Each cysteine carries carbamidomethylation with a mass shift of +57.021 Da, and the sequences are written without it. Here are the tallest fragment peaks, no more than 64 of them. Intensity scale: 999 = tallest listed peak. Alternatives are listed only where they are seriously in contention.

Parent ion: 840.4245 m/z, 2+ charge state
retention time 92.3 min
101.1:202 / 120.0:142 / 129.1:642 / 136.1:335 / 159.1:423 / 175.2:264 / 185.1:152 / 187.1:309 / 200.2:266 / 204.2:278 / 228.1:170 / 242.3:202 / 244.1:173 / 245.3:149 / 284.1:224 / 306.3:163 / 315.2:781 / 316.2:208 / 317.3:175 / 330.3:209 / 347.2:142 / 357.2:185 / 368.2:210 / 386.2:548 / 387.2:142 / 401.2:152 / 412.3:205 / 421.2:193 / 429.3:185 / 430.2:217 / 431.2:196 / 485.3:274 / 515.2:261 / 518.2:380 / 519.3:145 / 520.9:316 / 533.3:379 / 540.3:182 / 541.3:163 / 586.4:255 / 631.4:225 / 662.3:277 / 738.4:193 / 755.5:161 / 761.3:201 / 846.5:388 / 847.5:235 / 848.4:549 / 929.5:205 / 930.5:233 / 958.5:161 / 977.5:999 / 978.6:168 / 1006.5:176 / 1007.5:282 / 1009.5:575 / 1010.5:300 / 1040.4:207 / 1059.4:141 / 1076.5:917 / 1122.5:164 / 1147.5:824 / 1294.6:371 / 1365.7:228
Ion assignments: 120.0 immonium F | 159.1 a2 | 175.2 y1 | 187.1 b2 | 306.3 y2 | 315.2 b3 | 368.2 b4-H2O | 386.2 b4 | 387.2 b4 M+1 | 401.2 y3-H2O | 515.2 b5-H2O or y4-H2O | 533.3 y4 or b5 | 586.4 b6-H2O | 662.3 y5 | 761.3 y6 | 848.4 y7 | 977.5 y8 | 978.6 y8 M+1 | 1076.5 y9 | 1147.5 y10 or b11 | 1294.6 y11 | 1365.7 y12
First choice: SVQAFAVESVENIMR
Estimated confidence: 99%
Other possibilities: nothing close
PTMs: none; Precursor error: -0.2 ppm; Explained intensity: 47%; Bond coverage: 10 of 14; Observed mass: 1678.834 Da; Stretches of unproven order: S1-V2, F5-A6, E11-I13

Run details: Organism: Salmonella phage SPN3US. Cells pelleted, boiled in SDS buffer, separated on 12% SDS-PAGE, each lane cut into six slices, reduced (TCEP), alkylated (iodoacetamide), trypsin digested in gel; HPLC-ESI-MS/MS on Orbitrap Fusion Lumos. Experimental condition: material: cells; medium: M9CA medium with glucose. Cleavage enzyme: trypsin. The peptides were measured on Orbitrap Fusion Lumos. Fragments were measured at unit resolution, so match them within 0.5 m/z.